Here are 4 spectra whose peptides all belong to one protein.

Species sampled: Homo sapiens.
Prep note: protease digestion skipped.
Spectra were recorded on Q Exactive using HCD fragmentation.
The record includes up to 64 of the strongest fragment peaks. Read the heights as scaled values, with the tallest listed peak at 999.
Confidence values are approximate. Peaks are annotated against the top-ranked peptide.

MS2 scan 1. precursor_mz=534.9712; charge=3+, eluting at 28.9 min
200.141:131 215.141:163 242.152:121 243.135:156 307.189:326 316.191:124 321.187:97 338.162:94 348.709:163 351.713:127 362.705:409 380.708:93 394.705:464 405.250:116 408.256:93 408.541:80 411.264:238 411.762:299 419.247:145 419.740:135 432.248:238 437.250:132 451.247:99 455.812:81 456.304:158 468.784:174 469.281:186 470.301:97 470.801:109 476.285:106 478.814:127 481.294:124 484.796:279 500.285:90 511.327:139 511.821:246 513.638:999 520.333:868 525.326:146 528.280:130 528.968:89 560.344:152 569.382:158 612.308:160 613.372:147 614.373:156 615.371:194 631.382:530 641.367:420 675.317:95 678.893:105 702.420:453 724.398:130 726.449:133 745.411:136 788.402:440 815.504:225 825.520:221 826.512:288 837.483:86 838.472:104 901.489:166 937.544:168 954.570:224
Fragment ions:
432.248	y4
560.344	y5
631.382	y6
316.191	y6(2+)
702.420	y7
351.713	y7(2+)
815.504	y8
408.256	y8(2+)
745.411	y13(2+)
243.135	b2
528.280	b4
641.367	b5
321.187	b5(2+)
788.402	b6
394.705	b6(2+)
901.489	b7
451.247	b7(2+)
678.893	b12(2+)
613.372	y6-H2O
307.189	y6-H2O(2+)
724.398	b6-CH4SO
837.483	b7-CH4SO
215.141	a2
500.285	a4
513.638	p-CH4SO(3+)
528.968	p-H2O(3+)
Rank 1: LEREIM[Oxidation]LAAKKGLD, 99%

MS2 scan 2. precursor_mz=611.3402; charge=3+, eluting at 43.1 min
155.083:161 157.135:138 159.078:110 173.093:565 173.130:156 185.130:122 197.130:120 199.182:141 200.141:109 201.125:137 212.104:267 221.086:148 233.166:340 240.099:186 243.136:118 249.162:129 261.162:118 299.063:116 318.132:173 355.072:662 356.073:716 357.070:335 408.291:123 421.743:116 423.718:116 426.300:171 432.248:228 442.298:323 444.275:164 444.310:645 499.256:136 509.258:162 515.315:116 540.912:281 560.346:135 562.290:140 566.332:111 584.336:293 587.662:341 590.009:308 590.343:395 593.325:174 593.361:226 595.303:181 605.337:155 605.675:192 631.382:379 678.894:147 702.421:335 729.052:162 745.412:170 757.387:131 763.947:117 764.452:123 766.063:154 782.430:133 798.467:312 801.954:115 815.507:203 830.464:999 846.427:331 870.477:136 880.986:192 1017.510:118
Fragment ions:
432.248	y4
560.346	y5
631.382	y6
702.421	y7
815.507	y8
745.412	y13(2+)
801.954	y14(2+)
830.464	y15(2+)
880.986	y16(2+)
587.662	y16(3+)
173.093	b2
757.387	b7
870.477	b8
1017.510	b9
509.258	b9(2+)
798.467	y15-CH4SO(2+)
155.083	b2-H2O
212.104	b3-H2O
590.009	p-CH4SO(3+)
605.337	p-H2O(3+)
590.343	p-CH4SO(3+) isotope
605.675	p-H2O(3+) isotope
Rank 1: ATGLEREIM[Oxidation]LAAKKGLD, 99%

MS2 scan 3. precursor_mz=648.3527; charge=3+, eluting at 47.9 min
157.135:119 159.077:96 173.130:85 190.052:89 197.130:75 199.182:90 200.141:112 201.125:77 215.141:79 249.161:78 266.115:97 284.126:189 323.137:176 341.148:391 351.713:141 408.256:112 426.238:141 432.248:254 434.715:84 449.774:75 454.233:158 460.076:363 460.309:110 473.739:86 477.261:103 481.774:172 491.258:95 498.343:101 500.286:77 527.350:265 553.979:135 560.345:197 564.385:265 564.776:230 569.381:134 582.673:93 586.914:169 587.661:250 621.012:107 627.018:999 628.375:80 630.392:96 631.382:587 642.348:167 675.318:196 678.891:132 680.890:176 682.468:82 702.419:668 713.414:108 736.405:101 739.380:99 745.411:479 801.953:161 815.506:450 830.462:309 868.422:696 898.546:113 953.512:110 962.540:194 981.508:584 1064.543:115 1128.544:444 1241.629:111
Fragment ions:
432.248	y4
560.345	y5
631.382	y6
702.419	y7
351.713	y7(2+)
815.506	y8
408.256	y8(2+)
962.540	y9
481.774	y9(2+)
680.890	y12(2+)
745.411	y13(2+)
801.953	y14(2+)
830.462	y15(2+)
553.979	y15(3+)
587.661	y16(3+)
284.126	b3
341.148	b4
454.233	b5
739.380	b7
868.422	b8
434.715	b8(2+)
981.508	b9
491.258	b9(2+)
1128.544	b10
564.776	b10(2+)
1241.629	b11
898.546	y9-CH4SO
449.774	y9-CH4SO(2+)
713.414	y13-CH4SO(2+)
736.405	y13-H2O(2+)
266.115	b3-H2O
323.137	b4-H2O
1064.543	b10-CH4SO
426.238	a5
953.512	a9
627.018	p-CH4SO(3+)
642.348	p-H2O(3+)
159.077	internal TG
200.141	internal AK
Rank 1: [Gln->pyro-Glu]-QATGLEREIM[Oxidation]LAAKKGLD, 99%

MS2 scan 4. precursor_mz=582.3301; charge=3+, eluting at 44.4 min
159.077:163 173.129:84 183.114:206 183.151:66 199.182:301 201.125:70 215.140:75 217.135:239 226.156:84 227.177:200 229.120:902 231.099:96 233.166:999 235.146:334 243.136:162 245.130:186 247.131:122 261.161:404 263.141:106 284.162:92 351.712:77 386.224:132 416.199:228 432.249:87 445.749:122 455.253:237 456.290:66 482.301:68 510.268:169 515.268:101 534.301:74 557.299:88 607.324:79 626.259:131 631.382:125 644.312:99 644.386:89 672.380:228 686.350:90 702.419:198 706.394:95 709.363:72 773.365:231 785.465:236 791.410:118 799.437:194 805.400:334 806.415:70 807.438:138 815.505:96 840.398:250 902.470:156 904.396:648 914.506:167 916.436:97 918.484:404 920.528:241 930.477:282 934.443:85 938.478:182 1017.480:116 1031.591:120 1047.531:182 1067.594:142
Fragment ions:
247.131	y2
432.249	y4
631.382	y6
702.419	y7
351.712	y7(2+)
815.505	y8
159.077	b2
686.350	b6
799.437	b7
930.477	b8
229.120	y2-H2O
Rank 1: TGLEREIMLAAKKGLD, 99%

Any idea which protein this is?
Cytochrome c oxidase subunit 5B, mitochondrial (COX5B, P10606).

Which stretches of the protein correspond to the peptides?
QATGLEREIMLAAKKGLD (43-60), ATGLEREIMLAAKKGLD (44-60), TGLEREIMLAAKKGLD (45-60), LEREIMLAAKKGLD (47-60).

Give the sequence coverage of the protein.
14% coverage, from 18 of 129 residues.